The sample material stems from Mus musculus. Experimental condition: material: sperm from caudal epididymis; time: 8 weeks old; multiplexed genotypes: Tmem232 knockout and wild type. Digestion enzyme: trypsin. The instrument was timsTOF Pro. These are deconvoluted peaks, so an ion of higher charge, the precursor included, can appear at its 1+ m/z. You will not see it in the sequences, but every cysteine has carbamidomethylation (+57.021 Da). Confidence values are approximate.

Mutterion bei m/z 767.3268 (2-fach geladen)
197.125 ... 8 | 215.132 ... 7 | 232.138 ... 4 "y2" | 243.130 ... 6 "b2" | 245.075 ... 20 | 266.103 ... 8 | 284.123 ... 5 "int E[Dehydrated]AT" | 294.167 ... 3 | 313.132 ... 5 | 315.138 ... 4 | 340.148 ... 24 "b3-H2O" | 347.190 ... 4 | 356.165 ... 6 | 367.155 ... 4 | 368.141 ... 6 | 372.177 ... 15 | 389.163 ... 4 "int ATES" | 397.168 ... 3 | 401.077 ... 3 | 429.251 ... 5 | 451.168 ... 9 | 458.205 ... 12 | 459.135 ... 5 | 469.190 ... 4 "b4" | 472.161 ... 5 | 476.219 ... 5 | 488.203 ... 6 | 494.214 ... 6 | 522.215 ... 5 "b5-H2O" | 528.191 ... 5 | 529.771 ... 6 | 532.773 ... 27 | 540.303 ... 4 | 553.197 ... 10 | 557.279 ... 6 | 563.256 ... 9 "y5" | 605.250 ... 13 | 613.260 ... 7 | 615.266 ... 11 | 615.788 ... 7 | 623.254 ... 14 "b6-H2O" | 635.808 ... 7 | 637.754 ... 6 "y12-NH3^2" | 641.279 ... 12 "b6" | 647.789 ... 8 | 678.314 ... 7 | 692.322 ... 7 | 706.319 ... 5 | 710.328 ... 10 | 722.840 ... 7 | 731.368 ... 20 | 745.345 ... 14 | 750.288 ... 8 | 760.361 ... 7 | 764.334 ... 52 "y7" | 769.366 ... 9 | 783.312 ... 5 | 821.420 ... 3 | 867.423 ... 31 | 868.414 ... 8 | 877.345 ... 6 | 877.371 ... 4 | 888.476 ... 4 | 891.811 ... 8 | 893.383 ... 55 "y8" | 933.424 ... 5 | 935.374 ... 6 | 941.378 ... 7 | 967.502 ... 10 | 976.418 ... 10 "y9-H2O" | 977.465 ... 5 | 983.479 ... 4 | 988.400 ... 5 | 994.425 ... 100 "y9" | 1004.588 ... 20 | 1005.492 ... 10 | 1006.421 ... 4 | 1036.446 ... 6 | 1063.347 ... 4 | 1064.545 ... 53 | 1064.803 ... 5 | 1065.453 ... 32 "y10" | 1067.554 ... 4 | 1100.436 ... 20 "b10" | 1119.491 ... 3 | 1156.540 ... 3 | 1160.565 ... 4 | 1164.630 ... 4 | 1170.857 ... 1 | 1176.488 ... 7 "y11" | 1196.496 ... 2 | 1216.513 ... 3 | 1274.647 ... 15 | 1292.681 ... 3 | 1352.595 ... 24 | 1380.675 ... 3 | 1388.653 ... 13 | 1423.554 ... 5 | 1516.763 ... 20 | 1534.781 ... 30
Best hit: ELDE[Dehydrated]ATESNEAMGR (prob. 0.65); alternatively ELD[Dehydrated]EATESNEAMGR (prob. 0.20); alternatively E[Dehydrated]LDEATESNEAMGR (prob. 0.05)
Too few site-determining ions to place the modification firmly.
Neutral mass: 1532.639 Da